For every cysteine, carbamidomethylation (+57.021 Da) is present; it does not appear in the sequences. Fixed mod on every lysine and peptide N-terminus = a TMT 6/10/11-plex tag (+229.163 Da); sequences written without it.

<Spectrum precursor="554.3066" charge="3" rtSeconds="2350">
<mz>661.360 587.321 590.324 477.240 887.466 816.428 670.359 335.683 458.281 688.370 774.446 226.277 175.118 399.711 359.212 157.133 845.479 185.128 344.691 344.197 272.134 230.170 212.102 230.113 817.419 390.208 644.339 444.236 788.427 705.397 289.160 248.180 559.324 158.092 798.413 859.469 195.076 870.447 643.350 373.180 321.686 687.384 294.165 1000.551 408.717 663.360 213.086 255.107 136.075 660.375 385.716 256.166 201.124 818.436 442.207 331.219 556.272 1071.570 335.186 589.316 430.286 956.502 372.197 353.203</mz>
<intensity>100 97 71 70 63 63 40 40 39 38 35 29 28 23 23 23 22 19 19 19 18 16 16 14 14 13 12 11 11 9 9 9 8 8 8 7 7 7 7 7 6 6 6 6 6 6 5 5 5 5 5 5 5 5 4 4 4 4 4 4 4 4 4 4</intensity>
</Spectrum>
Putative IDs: {"EVETQALALSTNR": "99%"}
Formula: C67[13C]4H122N19[15N]O25
Calculated monoisotopic mass: 1659.8995 Da
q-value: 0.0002
Organism: Homo sapiens
What each peak is: 175.12 = y1 | 289.16 = y2 | 390.21 = y3 | 477.24 = y4 | 590.32 = y5 | 661.36 = y6 | 774.45 = y7 | 845.48 = y8 | 359.21 = b1 | 458.28 = b2 | 587.32 = b3 | 688.37 = b4 | 816.43 = b5 | 887.47 = b6 | 1000.55 = b7 | 158.09 = y1-NH3 | 272.13 = y2-NH3 | 372.20 = y3-H2O | 373.18 = y3-NH3 | 643.35 = y6-H2O | 644.34 = y6-NH3 | 670.36 = b4-H2O | 798.41 = b5-H2O | 870.45 = b6-NH3 | 331.22 = a1 | 430.29 = a2 | 559.32 = a3 | 660.38 = a4 | 859.47 = a6 | 157.13 = internal AL-CO | 185.13 = internal AL | 201.12 = internal LS | 212.10 = internal TQ-H2O | 230.11 = internal TQ | 256.17 = internal ALA | 230.17 = cleaved tag

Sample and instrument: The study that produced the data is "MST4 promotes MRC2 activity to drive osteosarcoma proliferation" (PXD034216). Sample: Homo sapiens. Conditions of this sample: strain: SaOS-2; material: osteosarcoma cells; tmt mix: MST4 overexpression and empty vector control, three replicates each. The proteins had been digested by trypsin. For these measurements the instrument was Orbitrap Fusion and fragmentation was done by HCD.